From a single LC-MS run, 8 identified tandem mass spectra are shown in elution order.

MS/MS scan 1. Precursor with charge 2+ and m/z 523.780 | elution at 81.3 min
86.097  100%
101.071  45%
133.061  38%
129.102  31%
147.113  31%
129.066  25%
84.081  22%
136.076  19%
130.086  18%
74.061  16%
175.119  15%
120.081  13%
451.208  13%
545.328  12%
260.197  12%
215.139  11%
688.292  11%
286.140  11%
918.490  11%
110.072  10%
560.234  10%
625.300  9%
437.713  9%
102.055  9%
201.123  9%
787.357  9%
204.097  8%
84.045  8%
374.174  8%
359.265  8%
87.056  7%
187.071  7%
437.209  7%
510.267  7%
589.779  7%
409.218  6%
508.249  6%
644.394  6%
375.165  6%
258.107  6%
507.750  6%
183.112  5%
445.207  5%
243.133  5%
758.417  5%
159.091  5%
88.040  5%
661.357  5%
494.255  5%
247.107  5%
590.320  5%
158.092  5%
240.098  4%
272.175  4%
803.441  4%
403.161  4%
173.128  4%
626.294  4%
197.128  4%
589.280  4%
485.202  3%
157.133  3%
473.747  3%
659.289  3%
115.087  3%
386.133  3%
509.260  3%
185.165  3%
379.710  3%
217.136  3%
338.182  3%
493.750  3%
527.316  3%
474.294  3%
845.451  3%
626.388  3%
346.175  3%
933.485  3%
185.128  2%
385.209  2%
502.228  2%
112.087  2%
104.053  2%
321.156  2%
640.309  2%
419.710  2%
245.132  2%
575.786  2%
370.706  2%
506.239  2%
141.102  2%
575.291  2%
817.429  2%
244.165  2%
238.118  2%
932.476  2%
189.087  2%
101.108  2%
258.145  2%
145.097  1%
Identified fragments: 84.081 (K-NH3 immonium) | 86.097 (L/I immonium) | 88.040 (D immonium) | 101.071 (a_2) | 101.108 (K immonium) | 129.066 (b_2) | 129.102 (y_1-H2O) | 130.086 (y_1-NH3) | 136.076 (Y immonium) | 147.113 (y_1) | 187.071 (int. AD) | 240.098 (b_3) | 260.197 (y_2) | 286.140 (int. VAD) | 359.265 (y_3) | 374.174 (int. E(-h2o)YV) | 375.165 (a_4) | 385.209 (int. VADV) | 403.161 (b_4) | 445.207 (int. AE(-h2o)YV) | 474.294 (y_4) | 502.228 (b_5) | 527.316 (y_5-H2O) | 545.328 (y_5) | 626.388 (y_6-H2O) | 644.394 (y_6) | 688.292 (b_7) | 787.357 (b_8) | 918.490 (y_8)
Peptide: GAE(-h2o)YVADVLK [85%]
Elemental formula: C48H75N11O15
Monoisotopic mass: 1045.5444 Da
Matched intensity: 53%

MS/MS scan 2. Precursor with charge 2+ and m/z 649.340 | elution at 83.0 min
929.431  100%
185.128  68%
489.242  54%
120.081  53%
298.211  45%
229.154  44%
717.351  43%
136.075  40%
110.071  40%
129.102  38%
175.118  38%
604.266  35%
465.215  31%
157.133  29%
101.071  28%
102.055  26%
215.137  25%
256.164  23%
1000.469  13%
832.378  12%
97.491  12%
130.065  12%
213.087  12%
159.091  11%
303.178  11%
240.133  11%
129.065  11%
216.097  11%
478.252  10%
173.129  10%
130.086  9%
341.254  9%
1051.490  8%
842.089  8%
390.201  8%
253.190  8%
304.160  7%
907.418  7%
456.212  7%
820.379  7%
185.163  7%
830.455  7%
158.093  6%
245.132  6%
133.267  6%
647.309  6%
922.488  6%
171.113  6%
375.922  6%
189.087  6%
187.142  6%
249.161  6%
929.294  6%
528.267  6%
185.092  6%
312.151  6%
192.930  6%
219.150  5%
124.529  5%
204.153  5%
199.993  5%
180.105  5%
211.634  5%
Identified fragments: 101.071 (Q immonium) | 102.055 (E immonium) | 157.133 (a_2) | 158.093 (y_1-NH3) | 175.118 (y_1) | 185.092 (int. PD-CO) | 185.128 (b_2) | 213.087 (int. PD) | 256.164 (int. ALA) | 298.211 (b_3) | 303.178 (y_2) | 456.212 (y_8-H2O^2) | 465.215 (y_8^2) | 489.242 (y_4) | 604.266 (y_5) | 717.351 (y_6) | 832.378 (y_7) | 929.431 (y_8) | 1000.469 (y_9)
Peptide: LALAPDLN(deam)GEQR [99%]
Elemental formula: C55H92N16O20
Monoisotopic mass: 1296.6674 Da
Matched intensity: 53%

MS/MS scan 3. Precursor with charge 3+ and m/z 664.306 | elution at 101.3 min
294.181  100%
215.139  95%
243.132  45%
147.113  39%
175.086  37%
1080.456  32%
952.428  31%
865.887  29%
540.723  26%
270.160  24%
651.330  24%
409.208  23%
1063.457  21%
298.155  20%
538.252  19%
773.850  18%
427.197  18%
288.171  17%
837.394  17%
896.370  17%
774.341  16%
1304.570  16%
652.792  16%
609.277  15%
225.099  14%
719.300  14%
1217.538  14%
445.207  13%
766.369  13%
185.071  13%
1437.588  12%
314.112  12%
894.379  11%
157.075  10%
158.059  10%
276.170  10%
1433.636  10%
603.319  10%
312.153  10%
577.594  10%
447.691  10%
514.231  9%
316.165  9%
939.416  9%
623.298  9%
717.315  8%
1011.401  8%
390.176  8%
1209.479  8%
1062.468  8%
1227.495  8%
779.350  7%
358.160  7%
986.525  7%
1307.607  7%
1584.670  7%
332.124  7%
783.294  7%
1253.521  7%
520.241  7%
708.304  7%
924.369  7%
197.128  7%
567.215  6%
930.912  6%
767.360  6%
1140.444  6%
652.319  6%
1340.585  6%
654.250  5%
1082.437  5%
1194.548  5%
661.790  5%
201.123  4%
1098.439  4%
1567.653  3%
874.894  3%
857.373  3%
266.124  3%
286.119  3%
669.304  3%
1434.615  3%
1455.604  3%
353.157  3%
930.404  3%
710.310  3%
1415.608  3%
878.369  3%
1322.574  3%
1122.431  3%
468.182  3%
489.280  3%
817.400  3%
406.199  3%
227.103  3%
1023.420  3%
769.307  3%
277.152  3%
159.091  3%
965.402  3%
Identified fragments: 147.113 (y_1) | 159.091 (W immonium) | 215.139 (a_2) | 225.099 (int. SH) | 243.132 (b_2) | 266.124 (int. HQ) | 276.170 (y_2-H2O) | 277.152 (y_2-NH3) | 288.171 (int. W(ox)L-CO) | 294.181 (y_2) | 314.112 (int. EW(ox)-H2O) | 316.165 (int. W(ox)L) | 332.124 (int. EW(ox)) | 353.157 (int. SHQ) | 358.160 (int. DIE) | 409.208 (y_3) | 427.197 (b_3-H2O) | 445.207 (b_3) | 468.182 (int. SHQD) | 520.241 (b_8^2) | 538.252 (y_4) | 609.277 (y_10^2) | 651.330 (y_5) | 652.792 (y_11^2) | 661.790 (b_11-H2O^2) | 708.304 (y_12-H2O^2) | 717.315 (y_12^2) | 766.369 (y_6) | 773.850 (y_13^2) | 837.394 (y_7) | 865.887 (y_14-H2O^2) | 874.894 (y_14^2) | 930.404 (y_15-H2O^2) | 930.912 (y_15-NH3^2) | 939.416 (y_15^2) | 952.428 (y_8) | 1062.468 (y_9-H2O) | 1063.457 (y_9-NH3) | 1217.538 (y_10) | 1304.570 (y_11) | 1322.574 (b_11-H2O) | 1340.585 (b_11) | 1415.608 (y_12-H2O) | 1433.636 (y_12)
Peptide: IEW(ox)LESHQDADIEDFK [90%]
Elemental formula: C88H127N21O32
Monoisotopic mass: 1989.8956 Da
Matched intensity: 61%

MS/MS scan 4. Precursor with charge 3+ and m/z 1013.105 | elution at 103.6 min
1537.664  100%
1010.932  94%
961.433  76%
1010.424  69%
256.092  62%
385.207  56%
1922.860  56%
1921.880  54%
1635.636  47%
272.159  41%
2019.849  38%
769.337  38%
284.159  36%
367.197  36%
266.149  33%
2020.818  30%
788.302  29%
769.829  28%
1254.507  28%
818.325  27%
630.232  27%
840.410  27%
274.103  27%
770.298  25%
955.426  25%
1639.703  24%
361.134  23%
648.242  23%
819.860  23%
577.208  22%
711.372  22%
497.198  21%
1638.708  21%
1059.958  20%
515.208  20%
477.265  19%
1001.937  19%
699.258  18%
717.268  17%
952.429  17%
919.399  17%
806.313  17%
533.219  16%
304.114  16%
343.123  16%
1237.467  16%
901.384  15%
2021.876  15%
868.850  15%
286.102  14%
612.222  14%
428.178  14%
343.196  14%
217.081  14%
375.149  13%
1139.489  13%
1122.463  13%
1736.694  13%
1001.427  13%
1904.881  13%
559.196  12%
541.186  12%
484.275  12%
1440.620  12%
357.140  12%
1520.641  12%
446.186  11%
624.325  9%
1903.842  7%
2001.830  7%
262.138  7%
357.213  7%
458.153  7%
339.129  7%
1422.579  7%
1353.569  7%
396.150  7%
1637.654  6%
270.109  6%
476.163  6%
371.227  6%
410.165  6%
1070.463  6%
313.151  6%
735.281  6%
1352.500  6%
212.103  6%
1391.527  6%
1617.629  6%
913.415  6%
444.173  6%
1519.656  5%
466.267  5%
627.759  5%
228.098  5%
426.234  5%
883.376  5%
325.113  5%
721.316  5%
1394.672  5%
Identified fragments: 217.081 (int. DT) | 256.092 (b_3-H2O) | 262.138 (y_2) | 266.149 (int. VPS-H2O) | 272.159 (int. SAI) | 274.103 (b_3) | 284.159 (int. VPS) | 286.102 (int. SDT-H2O) | 304.114 (int. SDT) | 343.123 (b_4-H2O) | 343.196 (int. ASAI) | 361.134 (b_4) | 371.227 (int. SAIV) | 375.149 (int. ASDT) | 385.207 (int. PSVT) | 458.153 (b_5-H2O) | 476.163 (b_5) | 477.265 (y_4) | 559.196 (b_6-H2O) | 577.208 (b_6) | 624.325 (y_5) | 627.759 (y_11-H3PO4^2) | 630.232 (b_7-H2O) | 648.242 (b_7) | 711.372 (y_6) | 717.268 (b_8-H2O) | 735.281 (b_8) | 769.337 (y_14-H3PO4^2) | 788.302 (b_9-H2O) | 806.313 (b_9) | 818.325 (y_14^2) | 819.860 (y_15-H3PO4^2) | 840.410 (y_7) | 868.850 (y_15^2) | 901.384 (b_10-H2O) | 919.399 (b_10) | 955.426 (y_8) | 961.433 (y_18-H3PO4^2) | 1001.427 (y_18-H2O^2) | 1001.937 (y_18-H2O^2+i) | 1010.424 (y_18^2) | 1010.932 (y_18^2+i) | 1059.958 (y_19^2) | 1070.463 (y_9) | 1139.489 (y_10-H3PO4) | 1237.467 (y_10) | 1254.507 (y_11-H3PO4) | 1352.500 (y_11) | 1353.569 (y_12-H3PO4) | 1440.620 (y_13-H3PO4) | 1537.664 (y_14-H3PO4) | 1617.629 (y_14-H2O) | 1635.636 (y_14) | 1638.708 (y_15-H3PO4) | 1639.703 (y_15-H3PO4+i) | 1736.694 (y_15) | 1921.880 (y_18-H3PO4) | 2001.830 (y_18-H2O) | 2019.849 (y_18)
Peptide: DSASDTASAIVPSVTPSVDS(ph)DDESFSKDK [99%]
Elemental formula: C122H194N31O57P
Monoisotopic mass: 3036.2972 Da
Matched intensity: 74%

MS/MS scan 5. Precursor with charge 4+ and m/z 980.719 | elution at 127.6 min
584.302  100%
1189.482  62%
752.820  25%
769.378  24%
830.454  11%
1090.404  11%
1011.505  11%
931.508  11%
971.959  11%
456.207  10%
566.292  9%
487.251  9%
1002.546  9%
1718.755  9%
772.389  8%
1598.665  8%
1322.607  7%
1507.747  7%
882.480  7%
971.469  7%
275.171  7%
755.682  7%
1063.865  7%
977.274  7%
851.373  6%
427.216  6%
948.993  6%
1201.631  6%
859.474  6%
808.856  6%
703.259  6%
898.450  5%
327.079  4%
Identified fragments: 275.171 (y_2) | 427.216 (int. PDIT) | 487.251 (y_4) | 566.292 (y_5-H2O) | 584.302 (y_5) | 703.259 (b_6) | 769.378 (y_7) | 882.480 (y_8) | 1011.505 (y_9) | 1090.404 (b_10) | 1189.482 (b_11) | 1507.747 (y_14) | 1598.665 (b_15-NH3)
Peptide: TGDYHESEGNVPDITPLSTPDVSPAQSLELGQPPDQK selected as M+1 [90%]
Elemental formula: C168H260N44O64
Monoisotopic mass: 3917.8443 Da
Matched intensity: 61%

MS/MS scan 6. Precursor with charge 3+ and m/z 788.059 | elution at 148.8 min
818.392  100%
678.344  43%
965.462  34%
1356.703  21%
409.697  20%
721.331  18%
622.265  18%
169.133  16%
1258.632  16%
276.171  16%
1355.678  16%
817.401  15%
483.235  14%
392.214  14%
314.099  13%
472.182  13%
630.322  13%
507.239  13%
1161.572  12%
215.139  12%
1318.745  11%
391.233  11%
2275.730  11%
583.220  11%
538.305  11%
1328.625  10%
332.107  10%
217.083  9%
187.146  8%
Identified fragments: 215.139 (int. TL) | 217.083 (a_2) | 276.171 (int. FK) | 314.099 (b_3-H2O) | 332.107 (b_3) | 391.233 (int. PPPV) | 392.214 (y_4) | 409.697 (y_8^2) | 483.235 (y_9^2) | 507.239 (y_5) | 622.265 (y_6) | 678.344 (y_13^2) | 721.331 (y_7) | 818.392 (y_8) | 965.462 (y_9) | 1161.572 (y_11) | 1258.632 (y_12) | 1355.678 (y_13)
Peptide: EDSWTLFKPPPVFPVDN(deam)SSAK [98%]
Elemental formula: C110H160N24O34
Monoisotopic mass: 2361.1529 Da
Matched intensity: 74%

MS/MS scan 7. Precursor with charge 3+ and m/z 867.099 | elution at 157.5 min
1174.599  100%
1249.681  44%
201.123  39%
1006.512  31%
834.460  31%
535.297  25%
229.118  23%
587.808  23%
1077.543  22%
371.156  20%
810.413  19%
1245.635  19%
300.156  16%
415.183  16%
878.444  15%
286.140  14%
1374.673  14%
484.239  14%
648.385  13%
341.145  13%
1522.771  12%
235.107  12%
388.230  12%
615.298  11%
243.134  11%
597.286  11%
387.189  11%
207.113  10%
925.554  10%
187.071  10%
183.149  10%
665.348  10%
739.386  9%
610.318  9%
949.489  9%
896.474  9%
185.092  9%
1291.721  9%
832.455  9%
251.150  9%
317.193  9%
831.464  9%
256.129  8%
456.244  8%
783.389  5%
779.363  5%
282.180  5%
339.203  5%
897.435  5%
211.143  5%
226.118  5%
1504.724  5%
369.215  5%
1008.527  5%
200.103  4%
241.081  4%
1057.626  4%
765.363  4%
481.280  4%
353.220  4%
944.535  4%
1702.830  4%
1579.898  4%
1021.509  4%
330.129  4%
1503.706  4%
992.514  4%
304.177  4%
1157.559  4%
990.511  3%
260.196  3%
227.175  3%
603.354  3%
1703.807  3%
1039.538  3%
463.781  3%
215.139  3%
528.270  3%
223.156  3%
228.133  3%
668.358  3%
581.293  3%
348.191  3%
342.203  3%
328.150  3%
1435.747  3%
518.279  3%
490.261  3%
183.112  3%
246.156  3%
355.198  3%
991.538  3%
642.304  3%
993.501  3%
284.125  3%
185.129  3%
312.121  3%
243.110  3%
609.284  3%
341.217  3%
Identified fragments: 185.092 (int. SP) | 185.129 (int. AI) | 187.071 (int. GE) | 200.103 (int. AQ) | 201.123 (a_2) | 215.139 (int. EL-CO) | 226.118 (int. PAG) | 229.118 (b_2) | 243.134 (int. EL) | 256.129 (int. SPA) | 282.180 (int. PAI) | 286.140 (b_3) | 300.156 (int. IGE) | 312.121 (int. EEA-H2O) | 330.129 (int. EEA) | 341.145 (int. PAGD) | 353.220 (int. PAIA) | 369.215 (int. LSPA) | 387.189 (a_4) | 388.230 (y_4) | 415.183 (b_4) | 481.280 (int. PAIAQ) | 518.279 (y_5-NH3) | 528.270 (b_5) | 535.297 (y_5) | 587.808 (y_11^2) | 597.286 (b_6-H2O) | 610.318 (int. PAIAQE) | 615.298 (b_6) | 648.385 (y_6) | 783.389 (b_8) | 834.460 (y_7) | 896.474 (b_9) | 949.489 (y_8) | 992.514 (y_19^2) | 1006.512 (y_9) | 1077.543 (y_10) | 1157.559 (y_11-NH3) | 1174.599 (y_11) | 1245.635 (y_12) | 1374.673 (y_13) | 1503.706 (y_14) | 1504.724 (b_15-NH3) | 1702.830 (y_16)
Peptide: DIGELSPAIAQEEAPAGDWLFGGVR selected as M+1 [99%]
Elemental formula: C116H176N30O38
Monoisotopic mass: 2597.2762 Da
Matched intensity: 61%

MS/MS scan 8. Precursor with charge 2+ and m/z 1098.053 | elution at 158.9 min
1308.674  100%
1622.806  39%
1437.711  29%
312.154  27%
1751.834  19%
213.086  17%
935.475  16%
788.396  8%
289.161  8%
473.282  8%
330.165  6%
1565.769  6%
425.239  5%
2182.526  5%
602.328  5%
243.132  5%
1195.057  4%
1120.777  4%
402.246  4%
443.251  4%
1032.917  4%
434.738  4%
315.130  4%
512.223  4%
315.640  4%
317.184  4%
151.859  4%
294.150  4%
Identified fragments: 213.086 (b_2-H2O) | 243.132 (int. LE) | 289.161 (y_3) | 312.154 (b_3-H2O) | 315.130 (int. EGQ) | 330.165 (b_3) | 402.246 (y_4) | 425.239 (b_4-H2O) | 443.251 (b_4) | 473.282 (y_5) | 602.328 (y_6) | 788.396 (y_7) | 935.475 (y_8) | 1308.674 (y_11) | 1437.711 (y_12) | 1565.769 (y_13) | 1622.806 (y_14) | 1751.834 (y_15)
Peptide: ETVLEGQEPLYFWEALGGR selected as M+1 [90%]
Elemental formula: C101H148N24O31
Monoisotopic mass: 2193.0742 Da
Matched intensity: 88%

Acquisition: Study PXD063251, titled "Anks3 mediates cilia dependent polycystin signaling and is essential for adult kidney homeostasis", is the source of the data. Sample from Mus musculus. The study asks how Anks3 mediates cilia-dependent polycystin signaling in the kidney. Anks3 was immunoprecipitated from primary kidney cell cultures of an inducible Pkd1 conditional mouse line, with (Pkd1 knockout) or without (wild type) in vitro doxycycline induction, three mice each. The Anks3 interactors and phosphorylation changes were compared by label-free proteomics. Recorded for this sample: strain: Pkd1 flox/flox; Pax8rtTA; TetOCre; material: primary kidney cell culture; extract: anti-Anks3 immunoprecipitate, 75 kDa gel band. Proteolytic enzyme: trypsin. Note that the instrument was Q Exactive Plus.